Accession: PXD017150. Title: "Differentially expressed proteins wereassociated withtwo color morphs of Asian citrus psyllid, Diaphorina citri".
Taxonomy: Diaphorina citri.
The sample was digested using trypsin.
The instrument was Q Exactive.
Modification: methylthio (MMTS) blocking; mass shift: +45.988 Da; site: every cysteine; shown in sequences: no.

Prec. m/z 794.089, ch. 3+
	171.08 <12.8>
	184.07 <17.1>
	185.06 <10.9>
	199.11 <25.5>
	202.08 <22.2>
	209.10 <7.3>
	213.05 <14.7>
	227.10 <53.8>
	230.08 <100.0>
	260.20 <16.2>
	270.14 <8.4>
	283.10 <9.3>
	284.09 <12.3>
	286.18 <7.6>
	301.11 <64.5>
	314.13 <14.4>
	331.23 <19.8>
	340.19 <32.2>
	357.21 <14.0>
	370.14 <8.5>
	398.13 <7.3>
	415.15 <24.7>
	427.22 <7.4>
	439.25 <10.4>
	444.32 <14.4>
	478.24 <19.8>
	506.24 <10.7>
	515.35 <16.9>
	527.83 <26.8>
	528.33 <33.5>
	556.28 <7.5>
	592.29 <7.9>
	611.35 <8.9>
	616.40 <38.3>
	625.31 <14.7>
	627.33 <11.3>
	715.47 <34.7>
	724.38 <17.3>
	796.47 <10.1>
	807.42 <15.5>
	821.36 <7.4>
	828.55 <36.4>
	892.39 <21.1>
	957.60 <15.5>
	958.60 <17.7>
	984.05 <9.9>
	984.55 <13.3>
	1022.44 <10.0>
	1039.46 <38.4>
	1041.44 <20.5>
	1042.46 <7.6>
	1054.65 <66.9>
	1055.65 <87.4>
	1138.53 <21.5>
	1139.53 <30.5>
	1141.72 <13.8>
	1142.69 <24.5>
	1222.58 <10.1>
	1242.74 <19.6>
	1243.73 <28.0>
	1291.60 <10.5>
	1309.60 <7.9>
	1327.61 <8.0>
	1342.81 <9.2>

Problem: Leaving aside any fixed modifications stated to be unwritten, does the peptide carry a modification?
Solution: No modification to report.

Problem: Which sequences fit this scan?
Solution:
1. NDANPATHAFVTSPELVTALAIK (99%)

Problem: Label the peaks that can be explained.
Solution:
y2: 260.20
y3: 331.23
y4: 444.32
y5: 515.35
y6: 616.40
y7: 715.47
y8: 828.55
y9: 957.60
y10: 1054.65
y10^2: 527.83
y12: 1242.74
b2: 230.08
b3: 301.11
b4: 415.15
b9: 892.39
b10: 1039.46
b11: 1138.53
b2-NH3: 213.05
b3-H2O: 283.10
b3-NH3: 284.09
b4-NH3: 398.13
b10-NH3: 1022.44
a2: 202.08
int. PE-CO: 199.11
int. HA: 209.10
int. PE: 227.10
int. PAT: 270.14
int. TAL: 286.18
int. SPE: 314.13
int. PEL: 340.19
int. TALA: 357.21
int. SPEL: 427.22
int. PELV: 439.25
int. PATHA: 478.24
int. PATHAF: 625.31
y10^2 isotope: 528.33
y9 isotope: 958.60
y10 isotope: 1055.65
y12 isotope: 1243.73

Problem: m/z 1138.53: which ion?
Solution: It is b11 at m/z 1138.53: the first 11 residues (NDANPATHAFV), charge 1+.

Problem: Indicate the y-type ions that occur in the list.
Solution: y2, y3, y4, y5, y6, y7, y8, y9, y10 and y12.

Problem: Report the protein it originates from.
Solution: Aconitate hydratase, mitochondrial (LOC103510188, A0A3Q0IZI1), residues 486 to 508 (other genes whose proteins hold it: 1).

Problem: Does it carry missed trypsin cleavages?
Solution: Missed sites: 0.